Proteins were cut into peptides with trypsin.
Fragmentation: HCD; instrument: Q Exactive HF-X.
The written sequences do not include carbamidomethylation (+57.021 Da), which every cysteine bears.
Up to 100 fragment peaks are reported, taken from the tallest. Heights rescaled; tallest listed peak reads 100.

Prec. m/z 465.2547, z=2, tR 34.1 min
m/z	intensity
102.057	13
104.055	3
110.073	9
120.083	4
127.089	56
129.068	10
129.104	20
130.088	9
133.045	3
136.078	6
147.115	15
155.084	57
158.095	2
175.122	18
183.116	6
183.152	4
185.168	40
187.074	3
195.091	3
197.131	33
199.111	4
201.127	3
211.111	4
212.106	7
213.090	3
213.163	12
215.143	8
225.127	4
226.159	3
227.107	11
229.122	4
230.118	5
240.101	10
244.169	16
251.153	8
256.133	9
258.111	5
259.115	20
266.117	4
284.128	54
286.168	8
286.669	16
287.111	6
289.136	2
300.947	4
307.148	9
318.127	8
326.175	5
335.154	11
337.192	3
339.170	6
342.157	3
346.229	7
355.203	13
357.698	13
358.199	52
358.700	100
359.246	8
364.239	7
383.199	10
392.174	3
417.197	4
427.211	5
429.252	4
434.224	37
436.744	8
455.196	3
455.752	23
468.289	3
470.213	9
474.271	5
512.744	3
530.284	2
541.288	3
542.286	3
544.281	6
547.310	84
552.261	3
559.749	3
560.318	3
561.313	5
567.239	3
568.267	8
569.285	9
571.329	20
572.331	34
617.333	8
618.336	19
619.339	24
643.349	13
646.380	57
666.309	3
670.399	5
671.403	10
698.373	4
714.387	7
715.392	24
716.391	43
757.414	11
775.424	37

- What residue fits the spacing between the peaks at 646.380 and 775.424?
  Gap 129.044: glutamate (E), residue mass 129.043.

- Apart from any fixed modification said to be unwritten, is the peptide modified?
  No, there is none to report.

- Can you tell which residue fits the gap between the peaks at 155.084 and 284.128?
  The spacing comes out at 129.044. That corresponds to glutamate (E), residue mass 129.043.

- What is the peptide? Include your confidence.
  * GPEVIVCR (prob. 0.99)

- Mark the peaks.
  {"imm E": 102.057, "a2": 127.089, "imm C(cam)": 133.045, "b2": 155.084, "y1-NH3": 158.095, "y1": 175.122, "a3": 256.133, "b3-H2O": 266.117, "b3": 284.128, "y2-NH3": 318.127, "int(PEV)": 326.175, "y2": 335.154, "a4": 355.203, "b4": 383.199, "y3-NH3": 417.197, "y3": 434.224, "y7 2+": 436.744, "y4-NH3": 530.284, "y4": 547.310, "y5": 646.380, "y6-H2O": 757.414, "y6": 775.424}

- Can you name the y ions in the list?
  y1, y2, y3, y4, y5, y6 and y7.